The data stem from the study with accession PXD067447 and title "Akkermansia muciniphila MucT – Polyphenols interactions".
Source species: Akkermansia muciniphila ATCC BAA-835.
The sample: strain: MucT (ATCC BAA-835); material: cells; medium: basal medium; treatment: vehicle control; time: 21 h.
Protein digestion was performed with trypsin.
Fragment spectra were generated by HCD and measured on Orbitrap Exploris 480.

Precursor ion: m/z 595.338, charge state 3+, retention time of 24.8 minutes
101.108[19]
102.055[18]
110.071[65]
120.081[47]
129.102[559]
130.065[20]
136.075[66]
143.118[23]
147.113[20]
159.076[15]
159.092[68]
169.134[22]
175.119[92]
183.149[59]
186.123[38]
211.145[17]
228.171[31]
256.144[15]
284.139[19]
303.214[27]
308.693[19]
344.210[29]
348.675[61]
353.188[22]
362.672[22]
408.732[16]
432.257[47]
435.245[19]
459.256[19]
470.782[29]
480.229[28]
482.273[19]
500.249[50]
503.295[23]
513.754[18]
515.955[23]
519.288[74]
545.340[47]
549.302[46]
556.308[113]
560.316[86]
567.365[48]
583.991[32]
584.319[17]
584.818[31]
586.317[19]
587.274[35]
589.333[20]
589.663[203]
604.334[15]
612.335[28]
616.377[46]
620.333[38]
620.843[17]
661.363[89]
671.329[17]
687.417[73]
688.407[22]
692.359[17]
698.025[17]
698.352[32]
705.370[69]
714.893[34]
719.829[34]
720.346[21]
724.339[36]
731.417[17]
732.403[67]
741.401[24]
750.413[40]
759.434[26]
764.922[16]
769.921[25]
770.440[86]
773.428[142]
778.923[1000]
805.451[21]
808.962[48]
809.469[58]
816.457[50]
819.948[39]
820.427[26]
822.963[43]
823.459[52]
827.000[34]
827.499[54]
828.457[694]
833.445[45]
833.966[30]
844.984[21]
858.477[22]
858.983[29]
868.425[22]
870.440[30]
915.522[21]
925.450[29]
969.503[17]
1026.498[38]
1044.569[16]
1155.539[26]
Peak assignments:
y1 +R: 175.119
y3 +KE: 432.257
y4 +I: 545.340
y5 +A: 616.377
y5++: 308.693
y6 +A: 687.417
y6++: 344.210
y7 +E: 816.457
y7++: 408.732
y8 +V: 915.522
y9 +E: 1044.569
y12++ +LRD: 714.893
y13++ +A: 750.413
y14++ +G: 778.923
y15++ +V: 828.457
b2 +KV: 228.171
b8++: 435.245
b10++ +VE: 549.302
b11++ +A: 584.818
b12++ +A: 620.333
b15++ +IKE: 805.451
y13-H2O++: 741.401
y14-H2O++: 769.921
y15-NH3++: 819.948
b2-NH3: 211.145
a1: 101.108
prec-H2O+++: 589.333
prec-NH3+++: 589.663
int(RDEV): 500.249
immonium E: 102.055
Best match: KVGALRDEVEAAIKER
Conf.: 0.98
Modified residues: none; Elemental formula: C76H134N24O25; Calculated mass: 1782.9952 Da; Intensity explained: 47%; Bonds covered: 12 of 15; Source protein: Polyribonucleotide nucleotidyltransferase (pnp, B2UNA9); Protein positions: 268-283
Probably co-isolated: TGKPVEKLSPWETGYWSEKR/4 at m/z 595.31, with b2 159.076, y2 303.214, y4 519.288, b6 612.335, y5 705.370, y6 868.425, y7 925.450, y8 1026.498, y9 1155.539